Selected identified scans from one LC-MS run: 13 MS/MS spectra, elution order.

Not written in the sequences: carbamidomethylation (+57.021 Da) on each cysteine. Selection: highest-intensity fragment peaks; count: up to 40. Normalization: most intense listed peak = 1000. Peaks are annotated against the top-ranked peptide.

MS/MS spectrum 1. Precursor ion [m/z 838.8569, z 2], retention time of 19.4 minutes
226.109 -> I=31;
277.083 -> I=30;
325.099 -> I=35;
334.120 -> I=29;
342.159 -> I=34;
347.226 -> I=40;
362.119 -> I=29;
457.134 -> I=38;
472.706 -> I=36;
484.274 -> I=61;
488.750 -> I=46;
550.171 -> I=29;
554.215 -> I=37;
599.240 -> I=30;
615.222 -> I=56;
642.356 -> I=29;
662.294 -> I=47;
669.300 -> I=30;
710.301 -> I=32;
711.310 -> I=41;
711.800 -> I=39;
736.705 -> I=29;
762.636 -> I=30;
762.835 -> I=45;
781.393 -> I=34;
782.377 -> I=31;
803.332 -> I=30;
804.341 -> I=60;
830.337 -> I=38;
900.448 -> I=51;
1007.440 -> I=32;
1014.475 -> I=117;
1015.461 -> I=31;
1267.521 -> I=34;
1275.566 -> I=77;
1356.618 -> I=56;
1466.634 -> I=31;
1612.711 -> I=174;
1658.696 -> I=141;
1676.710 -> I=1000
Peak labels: 1676.710: parent; 1014.475: y9; 900.448: y8; 347.226: y3; 830.337: parent-NH3²⁺; 710.301: y12²⁺; 803.332: y13²⁺; 599.240: b5-CH4SO; 642.356: y6
Assignment: AWM[+15.9949]EENEEGTHSLK, fairly confident, 90%
Mass error: -9.3 ppm
Intensity explained: 48%
Cleavages seen: 6 of 13

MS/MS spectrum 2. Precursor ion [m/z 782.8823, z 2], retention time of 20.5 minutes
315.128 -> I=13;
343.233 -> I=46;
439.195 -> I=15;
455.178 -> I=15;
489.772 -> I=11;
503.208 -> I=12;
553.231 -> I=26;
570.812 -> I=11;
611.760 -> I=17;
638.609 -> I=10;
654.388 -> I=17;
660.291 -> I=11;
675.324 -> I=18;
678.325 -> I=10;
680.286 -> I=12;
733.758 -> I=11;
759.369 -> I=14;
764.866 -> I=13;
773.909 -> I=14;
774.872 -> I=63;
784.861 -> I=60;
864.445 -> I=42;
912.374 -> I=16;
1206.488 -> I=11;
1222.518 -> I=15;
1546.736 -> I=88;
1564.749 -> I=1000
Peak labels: 1564.749: parent; 343.233: y3; 553.231: b5; 611.760: b11²⁺; 912.374: b8; 439.195: b4; 1222.518: b11; 660.291: b12²⁺
Assignment: HSDVNTEENPVPVK, fairly confident, 90%
Mass error: -1.8 ppm
Intensity explained: 72%
Cleavages seen: 5 of 13
Source protein: DDHD domain containing 2 (DDHD2, A0AAA9SFI1)

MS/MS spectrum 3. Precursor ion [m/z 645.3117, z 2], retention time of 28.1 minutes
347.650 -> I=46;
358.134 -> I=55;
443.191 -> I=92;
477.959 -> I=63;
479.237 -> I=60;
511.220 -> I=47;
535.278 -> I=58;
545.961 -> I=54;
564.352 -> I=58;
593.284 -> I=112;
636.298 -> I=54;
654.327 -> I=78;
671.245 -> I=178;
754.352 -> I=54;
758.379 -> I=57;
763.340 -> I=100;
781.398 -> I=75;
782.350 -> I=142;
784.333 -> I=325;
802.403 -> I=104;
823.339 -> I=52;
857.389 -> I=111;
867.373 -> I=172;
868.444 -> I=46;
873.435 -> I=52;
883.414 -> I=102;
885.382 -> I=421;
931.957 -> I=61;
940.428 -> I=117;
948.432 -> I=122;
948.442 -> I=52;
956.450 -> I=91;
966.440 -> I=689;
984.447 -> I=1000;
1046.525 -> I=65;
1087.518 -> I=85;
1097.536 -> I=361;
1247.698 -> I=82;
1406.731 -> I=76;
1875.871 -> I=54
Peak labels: 984.447: b9; 966.440: b9-H2O; 885.382: b8; 1097.536: b10; 784.333: b7; 671.245: b6; 867.373: b8-H2O; 857.389: a8; 443.191: b8²⁺; 956.450: a9; 1087.518: y10; 636.298: parent-H2O²⁺
Assignment: TTNGCHLTVISS, confident, 98%
Mass error: +0.5 ppm
Intensity explained: 64%
Cleavages seen: 6 of 11

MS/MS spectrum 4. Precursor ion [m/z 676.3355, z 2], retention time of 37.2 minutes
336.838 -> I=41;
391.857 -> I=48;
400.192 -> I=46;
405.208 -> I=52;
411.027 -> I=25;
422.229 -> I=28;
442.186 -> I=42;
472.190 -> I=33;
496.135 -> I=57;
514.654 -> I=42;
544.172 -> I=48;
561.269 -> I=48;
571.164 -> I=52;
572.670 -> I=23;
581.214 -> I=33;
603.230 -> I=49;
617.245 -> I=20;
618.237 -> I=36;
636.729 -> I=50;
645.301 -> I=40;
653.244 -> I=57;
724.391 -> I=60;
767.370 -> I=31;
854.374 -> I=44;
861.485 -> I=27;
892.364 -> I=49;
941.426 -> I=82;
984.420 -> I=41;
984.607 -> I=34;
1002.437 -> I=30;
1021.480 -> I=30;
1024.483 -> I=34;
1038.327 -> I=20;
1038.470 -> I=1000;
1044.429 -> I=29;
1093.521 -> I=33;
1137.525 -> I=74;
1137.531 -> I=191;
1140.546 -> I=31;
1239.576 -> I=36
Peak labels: 1038.470: y9; 1137.531: y10; 941.426: y8; 405.208: y3-NH3; 854.374: y7; 767.370: y6
Assignment: ITVPSSSEEFQK, fairly confident, 90%
Mass error: -7.6 ppm
Intensity explained: 51%
Cleavages seen: 5 of 11
Source protein: Poly(ADP-ribose) polymerase family member 12 (PARP12, E1B7S1)

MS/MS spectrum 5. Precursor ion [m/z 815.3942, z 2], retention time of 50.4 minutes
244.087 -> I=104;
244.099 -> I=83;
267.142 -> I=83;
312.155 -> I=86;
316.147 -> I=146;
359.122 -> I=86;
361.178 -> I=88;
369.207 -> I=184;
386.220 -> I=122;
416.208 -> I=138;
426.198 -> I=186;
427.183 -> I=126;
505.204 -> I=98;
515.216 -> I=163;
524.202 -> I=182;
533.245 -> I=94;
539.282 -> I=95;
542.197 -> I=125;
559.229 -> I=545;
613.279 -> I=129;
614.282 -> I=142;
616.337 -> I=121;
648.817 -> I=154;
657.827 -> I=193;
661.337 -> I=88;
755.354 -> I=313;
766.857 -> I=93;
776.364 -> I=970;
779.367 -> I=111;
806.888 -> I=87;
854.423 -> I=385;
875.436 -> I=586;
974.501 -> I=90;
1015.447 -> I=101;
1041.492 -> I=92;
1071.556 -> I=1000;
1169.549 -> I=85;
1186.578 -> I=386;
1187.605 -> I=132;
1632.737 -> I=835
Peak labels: 1071.556: y9; 776.364: y6; 875.436: y7; 559.229: b5; 1186.578: y10; 854.423: b8; 755.354: b7; 657.827: y11²⁺; 426.198: b4-H2O; 648.817: y11-H2O²⁺; 316.147: b3; 427.183: b4-NH3; 542.197: b5-NH3; 616.337: y5; 974.501: y8; 806.888: parent-NH3²⁺; 312.155: internal-DPV; 1169.549: y10-NH3
Assignment: SLDQDPVVCAQEIR, confident, 99%
Mass error: -5.5 ppm
Intensity explained: 63%
Cleavages seen: 7 of 13
Source protein: Heat shock protein 105 kDa (HSPH1, Q0IIM3)

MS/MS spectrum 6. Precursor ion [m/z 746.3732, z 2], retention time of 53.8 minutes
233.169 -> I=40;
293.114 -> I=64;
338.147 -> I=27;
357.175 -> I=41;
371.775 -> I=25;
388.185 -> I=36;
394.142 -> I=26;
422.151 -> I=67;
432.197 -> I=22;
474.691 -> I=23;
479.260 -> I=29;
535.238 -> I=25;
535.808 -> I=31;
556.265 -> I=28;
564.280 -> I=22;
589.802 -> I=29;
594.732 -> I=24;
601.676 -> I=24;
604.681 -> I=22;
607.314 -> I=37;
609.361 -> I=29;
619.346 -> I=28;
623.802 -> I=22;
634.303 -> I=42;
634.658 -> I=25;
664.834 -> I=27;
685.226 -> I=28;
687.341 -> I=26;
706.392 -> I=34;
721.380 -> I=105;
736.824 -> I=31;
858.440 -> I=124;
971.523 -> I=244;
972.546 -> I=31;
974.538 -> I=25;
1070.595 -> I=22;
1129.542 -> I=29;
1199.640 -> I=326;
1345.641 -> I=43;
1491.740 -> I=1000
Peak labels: 1491.740: parent; 1199.640: y10; 971.523: y8; 858.440: y7; 721.380: y6; 422.151: b3; 293.114: b2; 1345.641: b11; 634.303: b5; 357.175: internal-NLE; 535.808: y9²⁺; 479.260: internal-EVLH; 664.834: y11²⁺; 564.280: b9²⁺; 1070.595: y9
Assignment: YEEVLHNLEFAK, confident, 99%
Mass error: -5.8 ppm
Intensity explained: 76%
Cleavages seen: 8 of 11
Source protein: Caprin family member 2 (CAPRIN2, A0A3Q1MWB6)

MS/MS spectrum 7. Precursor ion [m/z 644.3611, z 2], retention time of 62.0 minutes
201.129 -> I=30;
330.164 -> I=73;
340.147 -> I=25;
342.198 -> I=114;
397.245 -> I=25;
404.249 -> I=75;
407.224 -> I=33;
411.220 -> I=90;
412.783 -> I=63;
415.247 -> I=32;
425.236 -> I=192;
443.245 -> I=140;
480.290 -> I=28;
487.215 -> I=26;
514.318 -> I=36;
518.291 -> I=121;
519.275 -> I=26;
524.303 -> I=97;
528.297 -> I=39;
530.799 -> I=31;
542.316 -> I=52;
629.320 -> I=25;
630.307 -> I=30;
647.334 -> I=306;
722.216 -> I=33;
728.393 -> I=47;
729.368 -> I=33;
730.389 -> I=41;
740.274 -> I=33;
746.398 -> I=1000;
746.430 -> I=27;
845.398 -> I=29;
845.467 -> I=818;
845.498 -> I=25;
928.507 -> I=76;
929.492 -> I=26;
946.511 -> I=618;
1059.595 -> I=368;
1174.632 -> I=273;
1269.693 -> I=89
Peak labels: 746.398: y7; 845.467: y8; 946.511: y9; 1059.595: y10; 647.334: y6; 1174.632: y11; 425.236: b4-H2O; 443.245: b4; 518.291: y5; 342.198: b3; 524.303: b5-H2O; 928.507: y9-H2O; 404.249: y4; 330.164: internal-DLT; 542.316: b5; 728.393: y7-H2O; 514.318: a5; 729.368: y7-NH3; 630.307: y6-NH3; 929.492: y9-NH3; 629.320: y6-H2O
Assignment: LDLTVVENGSLK, confident, 99%
Mass error: -0.4 ppm
Intensity explained: 86%
Cleavages seen: 8 of 11
Source protein: Serine/threonine-protein kinase VRK1 (VRK1, Q32PI1)

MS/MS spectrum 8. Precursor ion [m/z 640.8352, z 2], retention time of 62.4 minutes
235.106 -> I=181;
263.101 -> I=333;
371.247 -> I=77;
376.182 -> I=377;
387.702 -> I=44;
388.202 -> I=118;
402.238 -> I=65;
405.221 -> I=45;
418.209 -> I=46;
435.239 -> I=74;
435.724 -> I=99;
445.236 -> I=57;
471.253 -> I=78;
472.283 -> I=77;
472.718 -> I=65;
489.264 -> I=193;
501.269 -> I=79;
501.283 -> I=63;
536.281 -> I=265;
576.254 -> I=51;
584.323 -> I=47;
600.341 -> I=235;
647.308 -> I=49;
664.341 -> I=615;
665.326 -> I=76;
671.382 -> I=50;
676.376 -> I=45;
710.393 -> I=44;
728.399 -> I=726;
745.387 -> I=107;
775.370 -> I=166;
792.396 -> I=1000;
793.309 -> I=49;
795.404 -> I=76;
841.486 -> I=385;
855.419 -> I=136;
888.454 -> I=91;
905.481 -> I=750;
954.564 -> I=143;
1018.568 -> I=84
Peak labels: 792.396: y6; 905.481: y7; 728.399: y6-CH4SO; 664.341: y5; 841.486: y7-CH4SO; 376.182: b3; 263.101: b2; 536.281: y4; 600.341: y5-CH4SO; 489.264: b4; 235.106: a2; 775.370: y6-NH3; 954.564: y8-CH4SO; 745.387: b6; 888.454: y7-NH3; 1018.568: y8; 471.253: b4-H2O; 472.283: y4-CH4SO; 435.239: y3; 501.283: y8-NH3²⁺; 647.308: y5-NH3; 418.209: y3-NH3; 387.702: y6-H2O²⁺
Assignment: DFLLQQTM[+15.9949]LR, confident, 99%
Mass error: -2.8 ppm
Intensity explained: 84%
Cleavages seen: 6 of 9

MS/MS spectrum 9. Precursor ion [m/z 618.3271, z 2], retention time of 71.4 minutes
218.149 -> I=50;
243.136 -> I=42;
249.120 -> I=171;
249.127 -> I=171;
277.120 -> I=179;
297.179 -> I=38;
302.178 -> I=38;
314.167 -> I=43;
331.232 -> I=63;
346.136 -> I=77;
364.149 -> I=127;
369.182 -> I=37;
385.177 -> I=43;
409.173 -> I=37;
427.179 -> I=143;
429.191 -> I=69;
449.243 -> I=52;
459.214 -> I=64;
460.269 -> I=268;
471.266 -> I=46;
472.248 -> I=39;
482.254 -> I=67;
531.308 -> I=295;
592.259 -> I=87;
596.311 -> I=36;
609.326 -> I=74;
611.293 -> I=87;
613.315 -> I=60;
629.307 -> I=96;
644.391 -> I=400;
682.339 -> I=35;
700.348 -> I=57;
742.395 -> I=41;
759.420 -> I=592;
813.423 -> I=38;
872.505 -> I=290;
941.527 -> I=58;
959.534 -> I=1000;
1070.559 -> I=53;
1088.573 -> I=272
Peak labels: 959.534: y9; 759.420: y7; 644.391: y6; 531.308: y5; 872.505: y8; 1088.573: y10; 460.269: y4; 277.120: b2; 249.120: a2; 364.149: b3; 592.259: b5; 346.136: b3-H2O; 609.326: parent-H2O²⁺; 459.214: b4-H2O; 331.232: y3; 941.527: y9-H2O; 1070.559: y10-H2O; 218.149: y2; 471.266: y9-H2O²⁺; 314.167: internal-LAE; 742.395: y7-NH3
Assignment: FESLDLAELAK, confident, 99%
Mass error: -3.9 ppm
Intensity explained: 78%
Cleavages seen: 9 of 10

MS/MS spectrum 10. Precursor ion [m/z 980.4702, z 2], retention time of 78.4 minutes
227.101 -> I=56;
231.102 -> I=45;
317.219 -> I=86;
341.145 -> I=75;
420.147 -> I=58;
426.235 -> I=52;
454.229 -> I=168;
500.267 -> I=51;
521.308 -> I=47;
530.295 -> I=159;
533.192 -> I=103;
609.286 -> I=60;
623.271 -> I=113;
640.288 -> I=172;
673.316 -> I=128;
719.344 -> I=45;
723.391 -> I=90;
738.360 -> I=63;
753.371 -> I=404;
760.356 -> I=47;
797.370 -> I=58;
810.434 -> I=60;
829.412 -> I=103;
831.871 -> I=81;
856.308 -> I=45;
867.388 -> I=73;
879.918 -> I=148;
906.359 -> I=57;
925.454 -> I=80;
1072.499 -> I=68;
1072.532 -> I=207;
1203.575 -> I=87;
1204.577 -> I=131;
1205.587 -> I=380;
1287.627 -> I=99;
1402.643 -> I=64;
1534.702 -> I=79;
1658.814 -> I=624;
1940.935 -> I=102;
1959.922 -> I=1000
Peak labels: 1072.532: y10; 454.229: y9-H2O²⁺; 673.316: b6; 1287.627: y12; 723.391: y7; 317.219: y3; 831.871: y15²⁺; 925.454: y9; 867.388: y16²⁺; 1402.643: y13; 810.434: y8; 521.308: y5; 760.356: b7
Assignment: LLAEMDSQFDSTTGFLGK, confident, 99%
Mass error: -1.9 ppm
Intensity explained: 22%
Cleavages seen: 11 of 17
Source protein: BET1 homolog (BET1, F6Q1B2)

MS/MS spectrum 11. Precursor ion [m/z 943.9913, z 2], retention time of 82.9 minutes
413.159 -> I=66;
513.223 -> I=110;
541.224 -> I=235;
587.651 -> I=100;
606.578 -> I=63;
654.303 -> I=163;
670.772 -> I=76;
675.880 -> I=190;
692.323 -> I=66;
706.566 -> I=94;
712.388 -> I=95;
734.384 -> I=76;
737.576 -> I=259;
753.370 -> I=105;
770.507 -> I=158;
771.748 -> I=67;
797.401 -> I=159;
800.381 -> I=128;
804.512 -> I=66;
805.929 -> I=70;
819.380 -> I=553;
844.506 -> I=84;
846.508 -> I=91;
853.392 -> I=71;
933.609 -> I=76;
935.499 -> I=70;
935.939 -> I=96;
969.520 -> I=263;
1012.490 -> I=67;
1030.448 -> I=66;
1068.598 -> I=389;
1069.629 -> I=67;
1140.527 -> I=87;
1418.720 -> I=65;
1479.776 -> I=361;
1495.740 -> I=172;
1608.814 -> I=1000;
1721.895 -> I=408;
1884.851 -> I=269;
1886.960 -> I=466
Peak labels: 1608.814: b14; 819.380: y7; 1721.895: b15; 1068.598: b9; 1479.776: b13; 969.520: b8; 541.224: internal-PNAEE; 675.880: b12²⁺; 654.303: internal-PNAEEI; 712.388: b6; 935.499: parent-NH3²⁺
Assignment: LLELQDTRVPNAEEIF, fairly confident, 90%
Mass error: -5.6 ppm
Intensity explained: 53%
Cleavages seen: 7 of 15

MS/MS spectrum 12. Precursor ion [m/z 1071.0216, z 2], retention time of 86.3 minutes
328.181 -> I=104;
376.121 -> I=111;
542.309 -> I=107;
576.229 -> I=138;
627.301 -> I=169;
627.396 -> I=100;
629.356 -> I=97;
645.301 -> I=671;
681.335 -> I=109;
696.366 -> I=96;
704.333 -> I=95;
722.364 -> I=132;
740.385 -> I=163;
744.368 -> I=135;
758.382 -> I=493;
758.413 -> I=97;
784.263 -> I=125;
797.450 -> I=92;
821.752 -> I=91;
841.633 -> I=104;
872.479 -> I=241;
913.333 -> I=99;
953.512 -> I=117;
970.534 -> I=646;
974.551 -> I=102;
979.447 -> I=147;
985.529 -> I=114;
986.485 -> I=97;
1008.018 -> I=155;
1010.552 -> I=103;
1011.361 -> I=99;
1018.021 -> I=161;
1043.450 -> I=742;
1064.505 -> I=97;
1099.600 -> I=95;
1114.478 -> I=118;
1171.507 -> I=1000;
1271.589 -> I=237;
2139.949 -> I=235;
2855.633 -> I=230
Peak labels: 1171.507: y10; 1043.450: y8; 645.301: b6; 970.534: b9; 758.382: b7; 979.447: y8-CH4SO; 1114.478: y9; 328.181: internal-DVL
Assignment: DTITDVLLVGAPM[+15.9949]YM[+15.9949]NDLK, fairly confident, 90%
Mass error: -6.8 ppm
Intensity explained: 49%
Cleavages seen: 5 of 18
Source protein: Integrin alpha-2 (ITGA2, P53710)

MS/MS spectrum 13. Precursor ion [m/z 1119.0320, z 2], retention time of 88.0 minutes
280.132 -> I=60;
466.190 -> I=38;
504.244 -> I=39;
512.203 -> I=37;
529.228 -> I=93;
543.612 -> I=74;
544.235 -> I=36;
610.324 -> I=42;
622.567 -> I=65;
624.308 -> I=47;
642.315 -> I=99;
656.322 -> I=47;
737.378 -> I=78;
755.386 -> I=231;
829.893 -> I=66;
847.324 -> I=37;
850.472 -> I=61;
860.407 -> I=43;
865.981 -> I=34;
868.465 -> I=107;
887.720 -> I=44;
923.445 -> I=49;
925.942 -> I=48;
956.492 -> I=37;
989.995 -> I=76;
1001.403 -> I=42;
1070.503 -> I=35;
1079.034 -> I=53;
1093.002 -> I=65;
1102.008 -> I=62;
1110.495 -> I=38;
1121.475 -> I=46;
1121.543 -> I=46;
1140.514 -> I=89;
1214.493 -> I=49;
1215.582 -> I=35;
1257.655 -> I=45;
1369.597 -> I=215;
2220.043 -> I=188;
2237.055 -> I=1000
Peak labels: 2237.055: parent; 755.386: b7; 1369.597: y12; 868.465: b8; 642.315: b6; 529.228: b5; 1140.514: y10; 737.378: b7-H2O; 989.995: y18²⁺; 850.472: b8-H2O; 624.308: b6-H2O; 512.203: b5-NH3
Assignment: EENGVLILNDANFDNFVADK, fairly confident, 90%
Mass error: -6.9 ppm
Intensity explained: 59%
Cleavages seen: 6 of 19
Source protein: Protein disulfide-isomerase A4 (PDIA4, Q29RV1)

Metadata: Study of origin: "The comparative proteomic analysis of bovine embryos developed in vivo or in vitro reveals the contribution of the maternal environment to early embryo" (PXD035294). Organism(s): Bos taurus. Sample details: material: pool of 4 embryos; time: 4-6 cell stage. The peptides come from proteins digested with trypsin. Data acquired on timsTOF.